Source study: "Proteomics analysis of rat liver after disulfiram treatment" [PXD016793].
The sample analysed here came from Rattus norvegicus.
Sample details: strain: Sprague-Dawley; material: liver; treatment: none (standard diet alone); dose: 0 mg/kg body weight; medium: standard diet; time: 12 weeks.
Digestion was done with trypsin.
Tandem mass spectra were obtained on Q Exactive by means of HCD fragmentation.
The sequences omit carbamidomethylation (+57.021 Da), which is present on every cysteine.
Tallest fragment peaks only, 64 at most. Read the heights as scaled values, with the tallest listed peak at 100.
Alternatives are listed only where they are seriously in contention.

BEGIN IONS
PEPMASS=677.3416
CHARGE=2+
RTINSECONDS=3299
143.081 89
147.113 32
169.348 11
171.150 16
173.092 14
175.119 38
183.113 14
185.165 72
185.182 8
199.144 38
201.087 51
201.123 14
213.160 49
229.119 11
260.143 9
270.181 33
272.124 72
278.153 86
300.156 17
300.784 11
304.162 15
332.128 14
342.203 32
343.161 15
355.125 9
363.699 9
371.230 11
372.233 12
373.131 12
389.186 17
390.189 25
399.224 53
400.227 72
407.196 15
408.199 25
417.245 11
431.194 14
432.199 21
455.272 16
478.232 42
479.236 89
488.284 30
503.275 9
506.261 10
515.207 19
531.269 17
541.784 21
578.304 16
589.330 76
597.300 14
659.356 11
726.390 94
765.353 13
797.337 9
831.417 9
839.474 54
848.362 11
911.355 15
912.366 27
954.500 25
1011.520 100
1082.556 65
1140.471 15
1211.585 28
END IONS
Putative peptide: AAEAGDLHTALER 99%
Formula: C56H92N18O21 | Error: +0.2 ppm | Explained intensity: 45% | Cleavages seen: 11 of 12 | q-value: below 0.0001 | Source protein: Tetratricopeptide repeat protein 36 (Ttc36, Q66H45) | Protein positions: 58-70
Fragment ions: 143.081 (b2) | 173.092 (TA internal) | 175.119 (y1) | 201.087 (AE internal) | 201.123 (DL-CO internal) | 229.119 (DL internal) | 272.124 (b3) | 304.162 (y2) | 343.161 (b4) | 363.699 (y6^2) | 417.245 (y3) | 488.284 (y4) | 506.261 (y9^2) | 515.207 (b6) | 541.784 (y10^2) | 589.330 (y5) | 597.300 (y11-H2O^2) | 726.390 (y6) | 765.353 (b8) | 839.474 (y7) | 954.500 (y8) | 1011.520 (y9) | 1082.556 (y10)